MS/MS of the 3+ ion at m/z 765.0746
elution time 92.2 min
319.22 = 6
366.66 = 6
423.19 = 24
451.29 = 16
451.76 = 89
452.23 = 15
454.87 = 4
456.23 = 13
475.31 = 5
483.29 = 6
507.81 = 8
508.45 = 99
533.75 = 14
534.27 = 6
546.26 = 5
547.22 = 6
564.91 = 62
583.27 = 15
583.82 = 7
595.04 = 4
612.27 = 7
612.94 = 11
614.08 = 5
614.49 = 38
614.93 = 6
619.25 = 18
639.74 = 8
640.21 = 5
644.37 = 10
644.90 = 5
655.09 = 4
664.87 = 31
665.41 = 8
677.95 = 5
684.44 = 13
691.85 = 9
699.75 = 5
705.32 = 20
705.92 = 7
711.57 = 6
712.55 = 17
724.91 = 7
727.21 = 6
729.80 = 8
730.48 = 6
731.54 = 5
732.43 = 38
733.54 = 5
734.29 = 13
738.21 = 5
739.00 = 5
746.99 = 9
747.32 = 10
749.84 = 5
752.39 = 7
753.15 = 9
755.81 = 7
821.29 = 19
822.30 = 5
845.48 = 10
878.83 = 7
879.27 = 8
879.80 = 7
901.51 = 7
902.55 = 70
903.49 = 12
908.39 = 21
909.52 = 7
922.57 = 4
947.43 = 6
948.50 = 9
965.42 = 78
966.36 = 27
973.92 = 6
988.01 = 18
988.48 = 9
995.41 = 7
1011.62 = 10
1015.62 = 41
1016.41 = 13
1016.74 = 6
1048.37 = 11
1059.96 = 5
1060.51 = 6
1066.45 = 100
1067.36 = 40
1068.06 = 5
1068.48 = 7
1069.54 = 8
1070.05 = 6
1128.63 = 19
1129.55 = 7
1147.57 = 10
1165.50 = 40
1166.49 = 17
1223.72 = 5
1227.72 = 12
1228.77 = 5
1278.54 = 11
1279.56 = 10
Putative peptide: (tmtpro)-GLAADLGLLVTGSSDYHGSR - high, 99%
Modified residues: a TMTpro tag on the N-terminus | Molecular formula: C93[13C]7H162N26[15N]2O33 | Monoisotopic mass: 2292.2035 Da | Mass error: -0.7 ppm | Source protein: Putative metal-dependent phosphoesterases (PHP family) (KY5_5268, A0A291QFJ5) | Species: Streptomyces formicae | Observed mass: 2292.202 Da
Peak annotations:
| m/z | ion |
|---|---|
| 1066.45 | y10 |
| 508.45 | b8++ |
| 451.76 | b7++ |
| 965.42 | y9 |
| 902.55 | b7 |
| 564.91 | b9++ |
| 1015.62 | b8 |
| 1067.36 | y10 iso1 |
| 1165.50 | y11 |
| 732.43 | b5 |
| 614.49 | b10++ |
| 664.87 | b11++ |
| 966.36 | y9 iso1 |
| 908.39 | y8 |
| 1128.63 | b9 |
| 821.29 | y7 |
| 619.25 | y5 |
| 988.01 | b17++ |
| 1166.49 | y11 iso1 |
| 583.27 | y11++ |
| 533.75 | y10++ |
| 456.23 | y4 |
| 684.44 | b12-H2O++ |
| 734.29 | y6 |
| 1227.72 | b10 |
| 903.49 | b7 iso1 |
| 1278.54 | y12 |
| 1279.56 | y12 iso1 |
| 845.48 | b6 |
| 639.74 | y12++ |
| 909.52 | y8 iso1 |
| 1129.55 | b9 iso1 |
| 724.91 | y14++ |
| 947.43 | y9-H2O |
| 319.22 | y3 |
| 733.54 | b5 iso1 |
| 475.31 | b2 |
| 822.30 | y7 iso1 |
| 546.26 | b3 |
| 1228.77 | b10 iso1 |

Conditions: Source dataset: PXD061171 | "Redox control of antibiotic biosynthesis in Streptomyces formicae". Origin (species): Streptomyces formicae. Proteolytic enzyme: trypsin. Acquired on Orbitrap Eclipse with CID. Low-resolution MS/MS; allow 0.5 m/z on fragment masses.